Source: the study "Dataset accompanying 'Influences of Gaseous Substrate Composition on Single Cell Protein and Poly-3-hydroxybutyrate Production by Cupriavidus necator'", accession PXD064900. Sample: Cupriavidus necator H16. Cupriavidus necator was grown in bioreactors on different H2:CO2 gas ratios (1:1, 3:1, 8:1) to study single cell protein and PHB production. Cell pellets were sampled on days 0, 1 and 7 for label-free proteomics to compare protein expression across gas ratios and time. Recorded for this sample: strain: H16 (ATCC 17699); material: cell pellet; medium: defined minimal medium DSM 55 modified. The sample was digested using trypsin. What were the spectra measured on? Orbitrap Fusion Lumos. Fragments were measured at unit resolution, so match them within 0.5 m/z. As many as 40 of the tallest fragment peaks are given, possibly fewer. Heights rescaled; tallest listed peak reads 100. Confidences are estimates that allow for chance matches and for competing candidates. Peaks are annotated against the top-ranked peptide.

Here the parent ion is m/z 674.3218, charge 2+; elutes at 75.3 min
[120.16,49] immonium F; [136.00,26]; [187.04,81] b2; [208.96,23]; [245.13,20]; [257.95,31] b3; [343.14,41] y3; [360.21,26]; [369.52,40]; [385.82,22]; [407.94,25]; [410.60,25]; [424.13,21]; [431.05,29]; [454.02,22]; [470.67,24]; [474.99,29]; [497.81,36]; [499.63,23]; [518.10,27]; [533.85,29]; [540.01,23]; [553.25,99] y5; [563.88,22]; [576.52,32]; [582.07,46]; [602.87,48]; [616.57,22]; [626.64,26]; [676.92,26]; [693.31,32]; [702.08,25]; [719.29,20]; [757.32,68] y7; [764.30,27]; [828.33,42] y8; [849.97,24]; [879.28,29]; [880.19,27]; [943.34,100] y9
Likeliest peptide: DAAFDAGM[+15.9949]PIPAR (confident)
Formula: C58H90N16O19S | Calculated monoisotopic mass: 1346.6289 Da | Matched intensity: 37% | Bonds covered: 7 of 12 | Organism: Cupriavidus necator | Residues the ladder does not order: D1-A2, G7-M8, P9-I10, P11-R13